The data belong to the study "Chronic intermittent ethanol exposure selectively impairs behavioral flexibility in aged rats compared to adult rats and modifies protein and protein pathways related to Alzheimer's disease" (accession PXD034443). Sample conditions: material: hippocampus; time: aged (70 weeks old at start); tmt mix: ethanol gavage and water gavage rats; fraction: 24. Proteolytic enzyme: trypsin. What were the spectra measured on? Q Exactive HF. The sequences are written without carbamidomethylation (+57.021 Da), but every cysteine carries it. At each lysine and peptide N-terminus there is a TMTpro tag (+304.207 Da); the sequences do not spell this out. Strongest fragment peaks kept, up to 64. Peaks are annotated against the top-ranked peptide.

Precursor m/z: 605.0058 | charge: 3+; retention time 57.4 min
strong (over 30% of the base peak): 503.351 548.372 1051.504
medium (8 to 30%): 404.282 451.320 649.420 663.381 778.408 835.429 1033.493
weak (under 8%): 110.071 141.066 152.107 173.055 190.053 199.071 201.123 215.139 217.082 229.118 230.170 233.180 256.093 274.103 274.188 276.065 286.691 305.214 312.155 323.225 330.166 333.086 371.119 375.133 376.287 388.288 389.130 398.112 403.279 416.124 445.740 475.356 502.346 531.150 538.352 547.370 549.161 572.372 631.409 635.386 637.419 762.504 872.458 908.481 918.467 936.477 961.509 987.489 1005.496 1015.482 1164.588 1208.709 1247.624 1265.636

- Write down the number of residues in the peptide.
  11 amino acid residues.

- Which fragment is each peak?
  - 451.320: y1
- 548.372: y2
- 649.420: y3
- 762.504: y4
- 404.282: b1
- 503.351: b2
- 663.381: b3
- 778.408: b4
- 835.429: b5
- 936.477: b6
- 1051.504: b7
- 1164.588: b8
- 1265.636: b9
- 631.409: y3-H2O
- 918.467: b6-H2O
- 1033.493: b7-H2O
- 1247.624: b9-H2O
- 376.287: a1
- 475.356: a2
- 635.386: a3
- 908.481: a6
- 173.055: DG internal
- 199.071: TD-H2O internal
- 201.123: DL-CO internal
- 215.139: LT internal
- 217.082: TD internal
- 229.118: DL internal
- 256.093: DGT-H2O internal
- 274.103: DGT internal
- 276.065: CD internal
- 312.155: TDL-H2O internal
- 330.166: TDL internal
- 333.086: CDG internal
- 375.133: VCD internal
- 389.130: DGTD internal
- 305.214: whole tag

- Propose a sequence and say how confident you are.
  VVCDGTDLTPK
Match confidence: 0.99

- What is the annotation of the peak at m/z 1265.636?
  Peak m/z 1265.636 -> b9: the first 9 residues (VVCDGTDLT), charge 1+.

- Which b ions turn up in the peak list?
  b1, b2, b3, b4, b5, b6, b7, b8 and b9.

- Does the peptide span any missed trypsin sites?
  Zero missed sites.

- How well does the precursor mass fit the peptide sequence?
  With a calculated m/z of 605.0056, the error comes to +0.4 ppm.